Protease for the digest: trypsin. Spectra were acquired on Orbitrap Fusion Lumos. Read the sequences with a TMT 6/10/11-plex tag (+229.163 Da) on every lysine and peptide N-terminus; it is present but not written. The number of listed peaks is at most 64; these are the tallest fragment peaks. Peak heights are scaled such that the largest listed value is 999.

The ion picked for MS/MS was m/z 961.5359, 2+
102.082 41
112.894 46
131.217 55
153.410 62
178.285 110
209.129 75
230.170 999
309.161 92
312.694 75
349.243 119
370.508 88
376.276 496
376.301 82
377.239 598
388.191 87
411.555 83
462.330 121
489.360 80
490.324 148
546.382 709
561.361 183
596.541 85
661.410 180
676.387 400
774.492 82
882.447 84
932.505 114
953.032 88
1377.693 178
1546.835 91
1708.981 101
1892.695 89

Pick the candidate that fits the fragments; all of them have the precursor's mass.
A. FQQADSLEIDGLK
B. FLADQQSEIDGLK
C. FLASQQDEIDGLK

B

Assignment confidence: near certain, 99%
Fragment matches: {"y1": 376.276, "y2": 489.360, "y3": 546.382, "y4": 661.410, "y5": 774.492, "b1": 377.239, "b2": 490.324, "b3": 561.361, "b4": 676.387, "b6": 932.505, "a1": 349.243, "a2": 462.330, "precursor-17(2+)": 953.032, "cleaved tag": 230.170}